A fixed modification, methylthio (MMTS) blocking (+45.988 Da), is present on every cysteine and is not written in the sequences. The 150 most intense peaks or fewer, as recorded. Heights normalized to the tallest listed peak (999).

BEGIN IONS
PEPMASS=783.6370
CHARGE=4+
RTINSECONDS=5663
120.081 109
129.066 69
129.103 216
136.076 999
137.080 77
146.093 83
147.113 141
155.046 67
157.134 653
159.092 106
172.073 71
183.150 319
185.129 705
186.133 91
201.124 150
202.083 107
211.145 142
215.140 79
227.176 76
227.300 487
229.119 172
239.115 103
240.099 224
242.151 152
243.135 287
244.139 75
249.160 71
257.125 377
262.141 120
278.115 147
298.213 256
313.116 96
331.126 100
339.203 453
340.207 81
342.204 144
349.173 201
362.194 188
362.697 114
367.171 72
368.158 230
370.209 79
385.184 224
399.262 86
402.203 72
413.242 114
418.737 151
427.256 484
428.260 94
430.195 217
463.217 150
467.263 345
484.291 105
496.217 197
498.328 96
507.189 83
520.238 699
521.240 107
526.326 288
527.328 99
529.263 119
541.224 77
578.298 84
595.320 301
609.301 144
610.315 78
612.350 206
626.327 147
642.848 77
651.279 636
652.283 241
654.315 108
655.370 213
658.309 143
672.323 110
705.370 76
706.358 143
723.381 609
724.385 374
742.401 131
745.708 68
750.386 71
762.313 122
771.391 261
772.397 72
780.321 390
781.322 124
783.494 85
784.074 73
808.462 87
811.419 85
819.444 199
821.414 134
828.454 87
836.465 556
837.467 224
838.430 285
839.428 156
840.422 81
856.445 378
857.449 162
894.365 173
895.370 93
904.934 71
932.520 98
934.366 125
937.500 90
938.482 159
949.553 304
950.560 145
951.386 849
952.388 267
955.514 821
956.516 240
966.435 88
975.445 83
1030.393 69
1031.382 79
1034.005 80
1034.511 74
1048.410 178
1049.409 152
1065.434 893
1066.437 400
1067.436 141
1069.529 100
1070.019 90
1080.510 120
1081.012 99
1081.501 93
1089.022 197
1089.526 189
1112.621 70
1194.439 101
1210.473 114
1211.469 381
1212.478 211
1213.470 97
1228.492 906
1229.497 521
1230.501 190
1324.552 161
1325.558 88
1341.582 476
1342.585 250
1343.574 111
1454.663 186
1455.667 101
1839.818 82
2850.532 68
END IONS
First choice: ALLEVESNVPIQQQQLLYNGNEMGNSDK
Conf.: firm
Chemical formula: C133H215N37O48S; Error: -1.7 ppm; Share of listed intensity explained: 74%; Cleavages seen: 21 of 27
Peak assignments:
129.103 y1-H2O
136.076 imm. Y
137.080 imm. Y 13C
147.113 y1
157.134 a2
172.073 int NG
183.150 int PI-CO
185.129 b2
186.133 b2 13C
201.124 int EV-CO
202.083 int SN
211.145 int PI
215.140 int LE-CO
227.176 int LL
229.119 int EV
242.151 int IQ
243.135 int LE
244.139 int LE 13C
257.125 int QQ
262.141 y2
278.115 int YN
298.213 b3
313.116 int ESN-H2O
331.126 int ESN
339.203 int PIQ
340.207 int PIQ 13C
342.204 int LEV
349.173 y3
370.209 int IQQ
385.184 int QQQ
399.262 a4
427.256 b4
428.260 b4 13C
430.195 int VESN
463.217 y4
467.263 int PIQQ
498.328 a5
520.238 y5
521.240 y5 13C
526.326 b5
527.328 b5 13C
595.320 int PIQQQ
651.279 y6
652.283 y6 13C
655.370 b6
723.381 int PIQQQQ
724.385 int PIQQQQ 13C
742.401 b7
762.313 y7-H2O
780.321 y7
781.322 y7 13C
828.454 a8
838.430 b8-H2O
839.428 b8-H2O 13C
856.445 b8
857.449 b8 13C
894.365 y8
895.370 y8 13C
934.366 y9-NH3
937.500 b9-H2O
938.482 b9-NH3
951.386 y9
952.388 y9 13C
955.514 b9
956.516 b9 13C
975.445 y17-NH3^2
1048.410 y10-NH3
1049.409 y10-NH3 13C
1065.434 y10
1066.437 y10 13C
1067.436 y10 13C2
1080.510 y19-NH3^2
1081.012 y19-NH3^2 13C
1089.022 y19^2
1089.526 y19^2 13C
1210.473 y11-H2O
1211.469 y11-NH3
1212.478 y11-NH3 13C
1228.492 y11
1229.497 y11 13C
1230.501 y11 13C2
1324.552 y12-NH3
1325.558 y12-NH3 13C
1341.582 y12
1342.585 y12 13C
1454.663 y13
1455.667 y13 13C

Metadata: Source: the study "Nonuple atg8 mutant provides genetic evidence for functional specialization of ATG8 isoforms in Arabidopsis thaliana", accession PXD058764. Organism of origin: Arabidopsis thaliana. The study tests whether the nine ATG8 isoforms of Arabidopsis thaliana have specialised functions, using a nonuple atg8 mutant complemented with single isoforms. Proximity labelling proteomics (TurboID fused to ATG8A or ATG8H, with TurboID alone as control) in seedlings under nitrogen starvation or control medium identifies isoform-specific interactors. Peptides were generated by digestion with trypsin. Measured on Orbitrap Exploris 480 (HCD).